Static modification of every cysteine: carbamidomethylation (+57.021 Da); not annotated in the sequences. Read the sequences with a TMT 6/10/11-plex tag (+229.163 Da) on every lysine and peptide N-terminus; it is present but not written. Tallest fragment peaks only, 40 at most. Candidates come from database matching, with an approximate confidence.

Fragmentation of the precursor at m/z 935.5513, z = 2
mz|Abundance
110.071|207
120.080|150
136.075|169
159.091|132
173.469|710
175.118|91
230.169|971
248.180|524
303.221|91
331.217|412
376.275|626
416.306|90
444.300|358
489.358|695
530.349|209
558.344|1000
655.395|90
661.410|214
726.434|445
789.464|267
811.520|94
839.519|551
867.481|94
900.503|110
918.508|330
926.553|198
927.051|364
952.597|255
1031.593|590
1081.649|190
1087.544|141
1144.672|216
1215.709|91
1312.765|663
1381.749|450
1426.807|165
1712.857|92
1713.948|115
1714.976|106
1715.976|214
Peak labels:
intact tag 230.169
a1 303.221
b1 331.217
y1 376.275
a2 416.306
b2 444.300
y2 489.358
a3 530.349
b3 558.344
b4 655.395
y4 661.410
b5 726.434
y5 789.464
a6 811.520
b6 839.519
y6-18 900.503
y6 918.508
prec-18(2+) 926.553
prec-18(2+)+i 927.051
b7 952.597
y7 1031.593
b8 1081.649
y8 1144.672
y9 1215.709
y10 1312.765
b11 1381.749
y11 1426.807
Hits:
1. TLNPAILEQGDIK (prob. 99%)
Mods: only the fixed ones | Molecular formula: C78[13C]8H146N18[15N]2O25 | Calculated monoisotopic mass: 1869.0977 Da | Mass error: -5.2 ppm | Bonds covered: 11 of 12 | Source protein: Signal recognition particle subunit SRP68 (CTHT_0033730, G0S5V2) | Location: 227-239 | Neutral mass: 1869.088 Da | Order taken from the database: G10-D11

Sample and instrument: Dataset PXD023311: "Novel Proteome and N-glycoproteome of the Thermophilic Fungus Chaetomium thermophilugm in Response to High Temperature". Source organism: Thermochaetoides thermophila. Recorded for this sample: strain: CGMCC 3.17990; material: mycelium; medium: CCM medium; time: 3 days growth; temperature: 30, 50 and 55 °C mixed in one TMT set; fraction: 3. Peptides were produced with trypsin as the protease. Acquired on Q Exactive Plus with HCD.